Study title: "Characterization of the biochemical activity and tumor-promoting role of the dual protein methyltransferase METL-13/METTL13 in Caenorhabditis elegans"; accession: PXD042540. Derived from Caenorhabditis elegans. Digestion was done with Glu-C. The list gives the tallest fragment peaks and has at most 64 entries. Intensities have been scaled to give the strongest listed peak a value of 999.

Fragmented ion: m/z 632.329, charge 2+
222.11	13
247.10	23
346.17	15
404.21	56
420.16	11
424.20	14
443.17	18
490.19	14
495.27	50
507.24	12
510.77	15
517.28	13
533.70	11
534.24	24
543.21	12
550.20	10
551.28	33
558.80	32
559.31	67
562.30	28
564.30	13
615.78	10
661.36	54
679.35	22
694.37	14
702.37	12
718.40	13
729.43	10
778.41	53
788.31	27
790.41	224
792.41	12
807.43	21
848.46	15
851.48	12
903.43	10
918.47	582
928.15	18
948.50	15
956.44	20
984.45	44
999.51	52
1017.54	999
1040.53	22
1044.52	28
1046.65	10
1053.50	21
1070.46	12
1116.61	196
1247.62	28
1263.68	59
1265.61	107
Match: APAPPQVEQVVE (confidence 99%)
Modifications: none
Elemental formula: C56H90N14O19
Monoisotopic mass: 1262.6507 Da
Matched intensity: 67%
Bond coverage: 6 of 11
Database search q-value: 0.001
Protein: Nucleolar protein 16 (CELE_F49E2.5, A0A4V0IKJ7)
Position in protein: 400-411
Species: Caenorhabditis elegans
Neutral mass: 1262.643 Da
Specificity: one end was not made by the enzyme
Residues the ladder does not order: A1-Q6
Peak annotations: 562.30 is b(6)+, 661.36 is b(7)+, 702.37 is y(6)+, 790.41 is b(8)+, 918.47 is b(9)+, 999.51 is b(10)-H2O+, 1017.54 is b(10)+, 1116.61 is b(11)+